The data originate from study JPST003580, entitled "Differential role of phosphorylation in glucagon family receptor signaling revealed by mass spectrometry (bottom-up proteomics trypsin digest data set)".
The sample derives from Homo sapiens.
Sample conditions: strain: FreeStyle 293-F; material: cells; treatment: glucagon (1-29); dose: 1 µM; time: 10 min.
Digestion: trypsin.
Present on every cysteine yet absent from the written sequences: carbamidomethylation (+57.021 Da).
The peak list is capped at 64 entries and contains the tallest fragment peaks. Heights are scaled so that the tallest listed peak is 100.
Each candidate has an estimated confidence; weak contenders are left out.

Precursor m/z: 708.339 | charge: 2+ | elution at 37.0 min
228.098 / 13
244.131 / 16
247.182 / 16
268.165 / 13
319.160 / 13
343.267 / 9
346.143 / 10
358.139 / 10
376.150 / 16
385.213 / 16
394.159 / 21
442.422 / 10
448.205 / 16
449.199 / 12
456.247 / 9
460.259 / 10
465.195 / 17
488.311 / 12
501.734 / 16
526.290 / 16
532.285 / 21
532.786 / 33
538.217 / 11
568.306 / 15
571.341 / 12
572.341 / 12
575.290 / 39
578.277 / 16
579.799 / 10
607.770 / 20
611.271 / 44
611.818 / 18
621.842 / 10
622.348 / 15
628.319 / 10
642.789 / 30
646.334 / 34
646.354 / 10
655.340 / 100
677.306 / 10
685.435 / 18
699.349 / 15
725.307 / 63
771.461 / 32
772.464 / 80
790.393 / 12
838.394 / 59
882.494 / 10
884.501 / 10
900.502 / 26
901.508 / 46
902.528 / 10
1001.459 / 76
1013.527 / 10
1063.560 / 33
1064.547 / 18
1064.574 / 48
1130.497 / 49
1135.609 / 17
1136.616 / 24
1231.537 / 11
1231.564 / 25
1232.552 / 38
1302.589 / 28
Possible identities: {"IATEYLNYEDGK": "99%"}
Intensity explained: 33%
From protein: Methionine--tRNA ligase, cytoplasmic (MARS1, P56192)
Position in protein: 582-593
Taxon: Homo sapiens
Precursor neutral mass: 1414.663 Da
Annotation: 319.16 [y(3)] | 448.21 [y(4)] | 611.27 [y(5)] | 725.31 [y(6)] | 838.39 [y(7)] | 1001.46 [y(8)] | 1130.50 [y(9)] | 1231.54 [y(10)] | 1302.59 [y(11)] | 578.28 [b(5)] | 607.77 [y(10)-NH3++] | 642.79 [y(11)-H2O++] | 268.17 [b(3)-H2O] | 376.15 [int(TEY-H2O)] | 394.16 [int(TEY)] | 465.20 [int(ATEY)]